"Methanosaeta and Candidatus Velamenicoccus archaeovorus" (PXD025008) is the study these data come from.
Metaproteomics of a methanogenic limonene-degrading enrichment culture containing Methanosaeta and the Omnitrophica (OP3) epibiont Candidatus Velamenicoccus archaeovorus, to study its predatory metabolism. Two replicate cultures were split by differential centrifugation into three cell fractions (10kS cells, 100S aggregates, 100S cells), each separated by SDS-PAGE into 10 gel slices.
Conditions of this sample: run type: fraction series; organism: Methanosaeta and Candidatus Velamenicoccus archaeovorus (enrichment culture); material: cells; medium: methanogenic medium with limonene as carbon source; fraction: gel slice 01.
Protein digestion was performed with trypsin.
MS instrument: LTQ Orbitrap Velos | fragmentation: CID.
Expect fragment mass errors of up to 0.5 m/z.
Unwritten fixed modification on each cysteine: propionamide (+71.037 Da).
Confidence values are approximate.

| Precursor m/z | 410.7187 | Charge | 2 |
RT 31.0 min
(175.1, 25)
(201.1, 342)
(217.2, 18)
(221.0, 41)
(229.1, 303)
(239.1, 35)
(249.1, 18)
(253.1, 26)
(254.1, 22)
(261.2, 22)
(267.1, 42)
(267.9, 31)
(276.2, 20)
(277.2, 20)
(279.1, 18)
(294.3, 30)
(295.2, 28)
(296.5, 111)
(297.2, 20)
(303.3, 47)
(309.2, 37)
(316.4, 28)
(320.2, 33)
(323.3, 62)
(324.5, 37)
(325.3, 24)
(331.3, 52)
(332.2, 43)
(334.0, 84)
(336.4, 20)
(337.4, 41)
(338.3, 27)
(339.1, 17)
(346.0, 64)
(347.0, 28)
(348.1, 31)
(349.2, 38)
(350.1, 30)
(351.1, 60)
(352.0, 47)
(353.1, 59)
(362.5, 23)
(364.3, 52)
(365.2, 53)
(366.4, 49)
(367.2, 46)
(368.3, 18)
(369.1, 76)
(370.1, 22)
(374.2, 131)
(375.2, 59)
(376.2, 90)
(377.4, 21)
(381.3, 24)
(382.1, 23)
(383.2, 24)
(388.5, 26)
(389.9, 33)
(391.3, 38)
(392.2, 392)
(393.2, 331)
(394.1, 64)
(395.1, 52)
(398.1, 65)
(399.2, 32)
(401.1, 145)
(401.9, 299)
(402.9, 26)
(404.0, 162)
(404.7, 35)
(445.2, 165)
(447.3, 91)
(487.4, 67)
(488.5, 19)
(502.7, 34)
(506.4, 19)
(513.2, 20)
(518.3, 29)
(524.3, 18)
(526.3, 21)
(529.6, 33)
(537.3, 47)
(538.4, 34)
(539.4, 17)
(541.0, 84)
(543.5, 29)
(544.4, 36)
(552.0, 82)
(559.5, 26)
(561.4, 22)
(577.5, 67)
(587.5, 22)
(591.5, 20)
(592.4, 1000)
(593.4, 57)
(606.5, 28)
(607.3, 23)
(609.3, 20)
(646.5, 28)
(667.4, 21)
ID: DIFAAQR (0.98)
PTMs: none
Formula: C36H57N11O11
Matched intensity: 39%
Bonds covered: 5 of 6
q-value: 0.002
Measured neutral mass: 819.423 Da
Residues the ladder does not order: D1-I2
Marked peaks:
- y1+, 175.1
- a2+, 201.1
- b2+, 229.1
- y2+, 303.3
- y3+, 374.2
- b3+, 376.2
- b3+ isotope, 377.4
- precursor-H2O++, 401.9
- y4+, 445.2
- b4+, 447.3
- b5+, 518.3
- y5+, 592.4
- y5+ isotope, 593.4